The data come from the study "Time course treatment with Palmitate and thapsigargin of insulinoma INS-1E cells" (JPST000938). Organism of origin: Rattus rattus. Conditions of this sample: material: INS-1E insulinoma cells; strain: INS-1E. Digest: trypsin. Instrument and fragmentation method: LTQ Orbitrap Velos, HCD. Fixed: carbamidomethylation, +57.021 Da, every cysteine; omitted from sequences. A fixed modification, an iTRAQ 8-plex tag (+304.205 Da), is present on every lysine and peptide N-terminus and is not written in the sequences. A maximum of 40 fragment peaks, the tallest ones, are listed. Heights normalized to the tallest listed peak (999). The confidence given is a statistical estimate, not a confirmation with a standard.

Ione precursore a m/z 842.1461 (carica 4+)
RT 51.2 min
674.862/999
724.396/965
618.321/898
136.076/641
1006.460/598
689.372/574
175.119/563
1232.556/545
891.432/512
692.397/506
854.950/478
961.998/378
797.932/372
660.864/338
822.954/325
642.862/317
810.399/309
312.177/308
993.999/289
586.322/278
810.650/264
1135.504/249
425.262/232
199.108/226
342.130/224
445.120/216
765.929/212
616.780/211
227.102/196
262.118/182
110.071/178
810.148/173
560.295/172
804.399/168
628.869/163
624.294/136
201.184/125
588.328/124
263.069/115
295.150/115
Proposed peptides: {"GM(ox)DIERVNIVFNYDM(ox)PEDSDTYLHR": 0.99}
Modified residues: oxidation on M2 and oxidation on M15 | Chemical formula: C138[13C]7H221N38[15N]O49S2 | Mass error: -2.8 ppm | Explained intensity: 74% | Cleavages seen: 17 of 24 | Neutral mass: 3364.555 Da
Ions assigned: 674.86 = b(9)(2+); 724.40 = b(10)(2+); 618.32 = b(8)(2+); 136.08 = immonium Y; 1006.46 = y(8); 689.37 = y(5); 175.12 = y(1); 1232.56 = y(10); 891.43 = y(7); 854.95 = b(12)(2+); 797.93 = b(11)(2+); 312.18 = y(2); 994.00 = b(14)(2+); 1135.50 = y(9); 425.26 = y(3); 199.11 = internal PE-28; 342.13 = internal PED; 616.78 = y(10)(2+); 227.10 = internal PE; 262.12 = internal FN; 110.07 = immonium H; 560.30 = b(3)-64; 804.40 = y(6); 624.29 = b(3); 588.33 = y(4); 263.07 = internal M(ox)D; 295.15 = y(2)-17